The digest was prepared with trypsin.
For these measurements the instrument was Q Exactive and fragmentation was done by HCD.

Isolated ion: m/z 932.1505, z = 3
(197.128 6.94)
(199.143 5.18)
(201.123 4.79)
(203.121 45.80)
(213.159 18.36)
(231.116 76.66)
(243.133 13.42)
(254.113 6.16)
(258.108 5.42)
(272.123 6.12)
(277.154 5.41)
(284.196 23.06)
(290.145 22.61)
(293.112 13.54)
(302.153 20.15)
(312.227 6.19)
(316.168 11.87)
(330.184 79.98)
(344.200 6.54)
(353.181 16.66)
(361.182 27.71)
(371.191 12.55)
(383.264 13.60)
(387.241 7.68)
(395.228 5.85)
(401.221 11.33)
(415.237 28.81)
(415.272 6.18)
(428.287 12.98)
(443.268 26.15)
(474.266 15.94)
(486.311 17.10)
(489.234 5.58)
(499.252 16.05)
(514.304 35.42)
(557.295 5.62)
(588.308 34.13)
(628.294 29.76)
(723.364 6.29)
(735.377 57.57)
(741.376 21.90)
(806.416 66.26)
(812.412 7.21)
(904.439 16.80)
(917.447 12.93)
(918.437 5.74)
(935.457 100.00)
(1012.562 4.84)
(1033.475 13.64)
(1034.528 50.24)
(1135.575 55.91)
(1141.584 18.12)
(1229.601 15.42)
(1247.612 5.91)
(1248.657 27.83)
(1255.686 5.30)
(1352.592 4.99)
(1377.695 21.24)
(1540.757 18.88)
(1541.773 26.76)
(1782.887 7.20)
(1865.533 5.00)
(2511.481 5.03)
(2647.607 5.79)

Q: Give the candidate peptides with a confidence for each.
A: MVVLAPSSVQELYELTVEAFNIADR (99%)

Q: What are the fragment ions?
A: 199.143 VV internal, 201.123 TV internal, 203.121 a(2), 213.159 VL internal, 231.116 b(2), 243.133 EL internal, 254.113 PSS-H2O internal, 258.108 QE internal, 272.123 PSS internal, 277.154 LY internal, 284.196 VLA internal, 290.145 y(2), 293.112 YE internal, 312.227 VVL internal, 330.184 b(3), 353.181 QEL-H2O internal, 361.182 y(3), 371.191 QEL internal, 383.264 VVLA internal, 415.272 a(4), 443.268 b(4), 474.266 y(4), 486.311 a(5), 499.252 PSSVQ internal, 514.304 b(5), 588.308 y(5), 628.294 PSSVQE internal, 735.377 y(6), 806.416 y(7), 917.447 y(8)-H2O, 918.437 y(8)-NH3, 935.457 y(8), 1034.528 y(9), 1135.575 y(10), 1141.584 b(11), 1248.657 y(11), 1377.695 y(12), 1540.757 y(13), 1541.773 y(13) isotope, 1782.887 y(15)

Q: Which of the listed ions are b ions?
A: b2, b3, b4, b5 and b11.

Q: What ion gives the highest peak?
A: m/z 935.457: y(8), the last 8 residues (EAFNIADR), charge 1+.

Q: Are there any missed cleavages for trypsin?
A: It has none.

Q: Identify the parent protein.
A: Pyruvate flavodoxin/ferredoxin oxidoreductase domain protein (Cthe_0866, A3DDS1, Acetivibrio thermocellus), residues 130 to 154.